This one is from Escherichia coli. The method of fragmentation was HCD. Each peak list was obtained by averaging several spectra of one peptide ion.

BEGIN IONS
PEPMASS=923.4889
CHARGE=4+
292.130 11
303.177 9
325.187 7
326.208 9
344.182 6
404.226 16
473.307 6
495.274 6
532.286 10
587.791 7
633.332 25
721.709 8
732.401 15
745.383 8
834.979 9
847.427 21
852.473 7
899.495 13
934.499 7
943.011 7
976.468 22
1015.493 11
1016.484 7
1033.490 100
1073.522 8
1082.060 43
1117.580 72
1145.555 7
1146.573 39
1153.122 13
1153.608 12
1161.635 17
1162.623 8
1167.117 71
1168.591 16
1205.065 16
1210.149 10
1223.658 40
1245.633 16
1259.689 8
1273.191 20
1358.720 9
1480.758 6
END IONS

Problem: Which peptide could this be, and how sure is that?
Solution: VLREGGIYTPALREIESYDAVLVLGEDVTQTGAR - 99%

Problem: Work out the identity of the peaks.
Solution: y3 at 303.177 | y4 at 404.226 | b9^2+ at 495.274 | y5 at 532.286 | y6 at 633.332 | b19^3+ at 721.709 | y7 at 732.401 | b20^3+ at 745.383 | b15^2+ at 834.979 | y8 at 847.427 | b16^2+ at 899.495 | b17-17^2+ at 934.499 | b17^2+ at 943.011 | y9 at 976.468 | y10-18 at 1015.493 | y10-18 isotope at 1016.484 | y10 at 1033.490 | b19^2+ at 1082.060 | b20^2+ at 1117.580 | y11 at 1146.573 | b21^2+ at 1167.117 | b22^2+ at 1223.658 | y12 at 1245.633 | b23^2+ at 1273.191 | y13 at 1358.720

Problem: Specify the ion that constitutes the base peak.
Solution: Ion: y10. m/z: 1033.490. Corresponds to the last 10 residues (GEDVTQTGAR), charge 1+.

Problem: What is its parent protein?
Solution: NADH-quinone oxidoreductase subunit G (nuoG, P33602), residues 355 to 388.

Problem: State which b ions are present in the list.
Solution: b9, b15, b16, b17, b19, b20, b21, b22 and b23.